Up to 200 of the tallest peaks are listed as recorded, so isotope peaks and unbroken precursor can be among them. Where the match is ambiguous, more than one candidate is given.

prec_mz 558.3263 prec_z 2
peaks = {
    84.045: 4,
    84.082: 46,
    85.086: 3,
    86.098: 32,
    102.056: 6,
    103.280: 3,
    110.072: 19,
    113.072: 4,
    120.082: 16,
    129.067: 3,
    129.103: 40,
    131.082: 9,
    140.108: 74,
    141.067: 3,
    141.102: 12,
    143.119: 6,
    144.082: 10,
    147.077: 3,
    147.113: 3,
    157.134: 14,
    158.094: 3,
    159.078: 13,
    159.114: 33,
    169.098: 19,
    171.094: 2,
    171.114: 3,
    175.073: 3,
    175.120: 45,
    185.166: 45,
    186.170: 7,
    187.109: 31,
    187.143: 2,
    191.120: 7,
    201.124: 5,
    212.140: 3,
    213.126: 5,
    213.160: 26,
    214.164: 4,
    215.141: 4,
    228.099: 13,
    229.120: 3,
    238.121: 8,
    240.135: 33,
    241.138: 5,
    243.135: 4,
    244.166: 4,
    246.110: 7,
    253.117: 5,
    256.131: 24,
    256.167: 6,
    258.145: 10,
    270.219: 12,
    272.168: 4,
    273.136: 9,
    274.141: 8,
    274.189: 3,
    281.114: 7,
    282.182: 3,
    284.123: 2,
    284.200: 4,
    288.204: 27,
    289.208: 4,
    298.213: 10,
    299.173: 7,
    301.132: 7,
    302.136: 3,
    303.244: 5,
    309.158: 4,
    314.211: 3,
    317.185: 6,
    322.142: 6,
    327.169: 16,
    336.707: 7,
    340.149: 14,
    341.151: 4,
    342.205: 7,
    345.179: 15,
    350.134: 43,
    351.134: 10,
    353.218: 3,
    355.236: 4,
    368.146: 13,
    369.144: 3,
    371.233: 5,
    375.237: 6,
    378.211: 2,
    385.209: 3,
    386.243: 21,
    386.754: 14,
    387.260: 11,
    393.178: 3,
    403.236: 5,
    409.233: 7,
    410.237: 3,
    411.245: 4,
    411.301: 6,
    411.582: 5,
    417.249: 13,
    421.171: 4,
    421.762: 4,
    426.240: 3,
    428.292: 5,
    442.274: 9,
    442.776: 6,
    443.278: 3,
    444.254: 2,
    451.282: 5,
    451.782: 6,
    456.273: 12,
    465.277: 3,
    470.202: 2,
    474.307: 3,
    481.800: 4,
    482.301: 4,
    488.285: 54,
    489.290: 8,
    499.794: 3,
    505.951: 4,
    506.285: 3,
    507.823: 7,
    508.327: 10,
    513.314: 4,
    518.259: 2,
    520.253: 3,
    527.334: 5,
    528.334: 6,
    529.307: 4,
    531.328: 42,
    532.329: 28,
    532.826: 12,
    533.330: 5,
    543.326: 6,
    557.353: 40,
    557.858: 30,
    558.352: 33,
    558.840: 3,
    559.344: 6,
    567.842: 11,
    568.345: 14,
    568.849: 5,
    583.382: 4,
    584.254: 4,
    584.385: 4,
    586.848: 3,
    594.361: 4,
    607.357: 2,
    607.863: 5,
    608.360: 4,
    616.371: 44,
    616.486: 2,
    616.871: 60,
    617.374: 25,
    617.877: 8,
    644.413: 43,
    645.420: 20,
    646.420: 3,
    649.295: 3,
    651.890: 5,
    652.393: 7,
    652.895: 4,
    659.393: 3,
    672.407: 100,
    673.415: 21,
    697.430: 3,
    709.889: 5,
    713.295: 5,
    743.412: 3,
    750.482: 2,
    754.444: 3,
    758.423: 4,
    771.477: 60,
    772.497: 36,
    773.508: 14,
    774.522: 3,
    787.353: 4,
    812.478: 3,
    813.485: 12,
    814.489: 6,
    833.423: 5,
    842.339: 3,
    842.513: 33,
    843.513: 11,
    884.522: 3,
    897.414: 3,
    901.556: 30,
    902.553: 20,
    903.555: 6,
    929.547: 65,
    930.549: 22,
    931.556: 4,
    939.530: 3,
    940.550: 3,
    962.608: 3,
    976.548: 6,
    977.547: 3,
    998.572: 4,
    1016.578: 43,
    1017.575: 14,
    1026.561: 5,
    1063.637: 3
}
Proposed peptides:
#1 VSSAVK[Propionyl]AELR [probable, 90%]
Mods: propionylation on K6; Calculated mass: 1114.6346 Da; Explained intensity: 36%; Observed mass: 1114.638 Da
Peak labels:
672.407,y(5)+
929.547,y(8)+
771.477,y(6)+
488.285,y(4)+
175.120,y(1)+
1016.578,y(9)+
159.114,a(2)+
842.513,y(7)+
240.135,int. SAV-H2O
86.098,immonium L/I
187.109,b(2)+
288.204,y(2)+
256.131,b(3)-H2O+
930.549,y(8)+ 13C
386.243,y(6)++
673.415,y(5)+ 13C
169.098,b(2)-H2O+
327.169,b(4)-H2O+
345.179,b(4)+
1017.575,y(9)+ 13C
417.249,y(3)+
228.099,int. SSA-H2O
456.273,y(8)-H2O++
843.513,y(7)+ 13C
258.145,int. SAV
489.290,y(4)+ 13C
336.707,y(5)++
246.110,int. SSA
317.185,a(4)+
102.056,immonium E
241.138,int. SAV-H2O 13C
289.208,y(2)+ 13C
84.045,immonium E-H2O
421.762,y(7)++
931.556,y(8)+ 13C2
355.236,int. AVK[Propionyl]
998.572,y(9)-H2O+
426.240,b(5)-H2O+
158.094,y(1)-NH3+
385.209,int. K[Propionyl]AE
465.277,y(8)++
754.444,y(6)-NH3+

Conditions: The sample analysed here came from Homo sapiens. Sample details: strain: U2OS; material: cells (histone gel bands from total extract). Digestion protease: trypsin. Fragmentation: HCD; instrument: Q Exactive HF.